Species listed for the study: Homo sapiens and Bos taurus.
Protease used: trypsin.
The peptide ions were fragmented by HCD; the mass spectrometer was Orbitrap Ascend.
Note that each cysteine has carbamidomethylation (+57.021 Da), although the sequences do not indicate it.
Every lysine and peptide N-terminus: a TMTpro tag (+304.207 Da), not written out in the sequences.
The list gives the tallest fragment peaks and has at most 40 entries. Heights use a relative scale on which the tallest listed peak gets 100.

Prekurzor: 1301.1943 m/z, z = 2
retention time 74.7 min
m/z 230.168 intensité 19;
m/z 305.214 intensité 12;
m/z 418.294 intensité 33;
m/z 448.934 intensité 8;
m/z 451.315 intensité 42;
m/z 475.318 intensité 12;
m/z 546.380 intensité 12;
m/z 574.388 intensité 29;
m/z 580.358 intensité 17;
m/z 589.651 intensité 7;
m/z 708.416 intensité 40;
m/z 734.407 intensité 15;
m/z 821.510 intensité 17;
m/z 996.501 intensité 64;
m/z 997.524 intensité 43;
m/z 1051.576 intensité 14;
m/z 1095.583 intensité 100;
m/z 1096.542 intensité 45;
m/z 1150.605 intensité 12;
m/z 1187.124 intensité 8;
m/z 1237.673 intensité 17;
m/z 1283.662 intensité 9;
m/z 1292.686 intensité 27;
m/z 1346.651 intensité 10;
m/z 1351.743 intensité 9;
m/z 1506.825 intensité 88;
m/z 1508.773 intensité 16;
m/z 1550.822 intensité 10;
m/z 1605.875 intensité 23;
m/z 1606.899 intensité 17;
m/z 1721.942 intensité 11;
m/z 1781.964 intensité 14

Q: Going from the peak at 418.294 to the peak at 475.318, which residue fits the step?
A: Between the peaks lies a gap of 57.024, matching glycine (G), for which the residue mass is 57.021.

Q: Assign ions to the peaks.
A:
305.21,whole tag
418.29,b1
451.32,y1
475.32,b2
546.38,a3
574.39,b3
580.36,y2
708.42,y3
734.41,b4
821.51,y4
996.50,b6
1051.58,y6
1095.58,b7
1237.67,y8
1292.69,p-17(2+)
1506.83,y11
1550.82,b12
1605.88,y12

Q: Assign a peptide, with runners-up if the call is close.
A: LGVCFDVPTASVTEIQEK, 0.99